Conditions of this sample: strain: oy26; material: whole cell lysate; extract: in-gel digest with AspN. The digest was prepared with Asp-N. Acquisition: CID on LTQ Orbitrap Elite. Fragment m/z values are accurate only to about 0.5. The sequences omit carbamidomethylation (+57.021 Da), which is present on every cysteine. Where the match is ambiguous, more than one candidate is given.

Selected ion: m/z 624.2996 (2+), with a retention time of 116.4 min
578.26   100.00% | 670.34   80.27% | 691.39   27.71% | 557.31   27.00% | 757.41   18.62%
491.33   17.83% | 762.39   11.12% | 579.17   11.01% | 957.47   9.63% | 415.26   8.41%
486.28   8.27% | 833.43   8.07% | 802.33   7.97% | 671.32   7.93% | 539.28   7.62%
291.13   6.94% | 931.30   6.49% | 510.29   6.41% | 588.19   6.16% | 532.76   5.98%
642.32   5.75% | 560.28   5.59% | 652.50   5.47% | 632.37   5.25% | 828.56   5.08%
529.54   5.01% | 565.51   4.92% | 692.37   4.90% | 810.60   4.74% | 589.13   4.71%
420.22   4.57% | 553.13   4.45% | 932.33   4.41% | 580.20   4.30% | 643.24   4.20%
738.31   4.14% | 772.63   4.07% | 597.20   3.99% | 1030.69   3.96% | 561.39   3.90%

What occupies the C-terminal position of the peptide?
Q (glutamine).

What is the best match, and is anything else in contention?
DLWAALSAESGQ
Estimated confidence: 99%

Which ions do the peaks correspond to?
291.13 [y3], 420.22 [y4], 491.33 [y5], 578.26 [y6], 691.39 [y7], 762.39 [y8], 833.43 [y9], 415.26 [b3], 486.28 [b4], 557.31 [b5], 670.34 [b6], 757.41 [b7], 828.56 [b8], 957.47 [b9], 560.28 [y6-H2O], 539.28 [b5-H2O], 652.50 [b6-H2O], 579.17 [y6 M+1], 671.32 [b6 M+1], 692.37 [y7 M+1]

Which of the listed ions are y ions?
y3, y4, y5, y6, y7, y8 and y9.

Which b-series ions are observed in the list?
b3, b4, b5, b6, b7, b8 and b9.

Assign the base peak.
mz=578.26; ion=y6; description=the last 6 residues (SAESGQ), charge 1+

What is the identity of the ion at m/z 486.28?
The peak at m/z 486.28 is assigned to b4, which represents the first 4 residues (DLWA), charge 1+.